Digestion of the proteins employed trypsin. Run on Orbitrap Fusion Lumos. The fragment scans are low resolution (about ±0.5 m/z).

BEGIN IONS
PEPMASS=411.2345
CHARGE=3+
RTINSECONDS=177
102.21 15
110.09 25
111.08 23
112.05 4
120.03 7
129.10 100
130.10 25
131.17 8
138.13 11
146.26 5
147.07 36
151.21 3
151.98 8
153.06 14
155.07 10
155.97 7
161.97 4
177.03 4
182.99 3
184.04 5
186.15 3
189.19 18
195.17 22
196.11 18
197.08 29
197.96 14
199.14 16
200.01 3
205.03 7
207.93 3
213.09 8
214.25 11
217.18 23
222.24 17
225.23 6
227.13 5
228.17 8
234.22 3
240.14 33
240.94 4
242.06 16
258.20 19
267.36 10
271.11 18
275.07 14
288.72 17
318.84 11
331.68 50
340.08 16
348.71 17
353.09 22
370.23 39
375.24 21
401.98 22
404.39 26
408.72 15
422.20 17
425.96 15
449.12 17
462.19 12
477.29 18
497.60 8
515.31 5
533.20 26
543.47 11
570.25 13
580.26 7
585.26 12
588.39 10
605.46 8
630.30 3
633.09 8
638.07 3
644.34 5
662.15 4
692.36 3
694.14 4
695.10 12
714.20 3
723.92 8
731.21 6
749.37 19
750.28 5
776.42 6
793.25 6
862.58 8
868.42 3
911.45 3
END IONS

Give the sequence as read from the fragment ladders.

Precursor record: m/z 411.2345 | charge 3+ | neutral mass 1230.682 Da.

Here is the y series, read from the C-terminus and starting from water plus a proton (19.018):
y1 147.07: +128.05 = K/Q
y2 275.07: +128.00 = K/Q
y4 533.20: +258.13 = perhaps E + E
y6 749.37: +216.17 = maybe D + T, or E + S; order not shown
y7 862.58: +113.21 = L/I
MH+ minus the last y ion: 369.11 = an open gap

b ladder as read from the N-terminus, with a proton (1.007) as the base:
b 370.23: +369.22 = an open gap
b 570.25: +200.02 = maybe A + E, or L/I + S, or T + V; order not shown

Between the cleavages of b 570.25 and y 749.37, by the precursor mass: 86.92 = S
Between the cleavages of b 570.25 and y 533.20, by the precursor mass: 129.25 = E

From these steps alone: [gap 369.22]LSE[gap 258.13](K/Q)(K/Q). Each L may be isoleucine.

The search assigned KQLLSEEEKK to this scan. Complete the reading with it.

The gap of 369.22 is KQL, calculated 369.238.
The gap of 258.13 is EE, calculated 258.085.
Calculated mass 1230.682 Da; observed 1230.682 Da.

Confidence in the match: 99%
Fragment ions:
129.10	y1-H2O or b2(2+)
138.13	y2(2+)
147.07	y1
240.14	b2-NH3
258.20	y2-NH3
267.36	y4(2+)
275.07	y2
331.68	y5(2+)
370.23	b3
375.24	y6(2+)
515.31	y4-H2O
533.20	y4
543.47	b9(2+) or y9-H2O(2+)
570.25	b5
644.34	y5-H2O
749.37	y6
750.28	y6+i
862.58	y7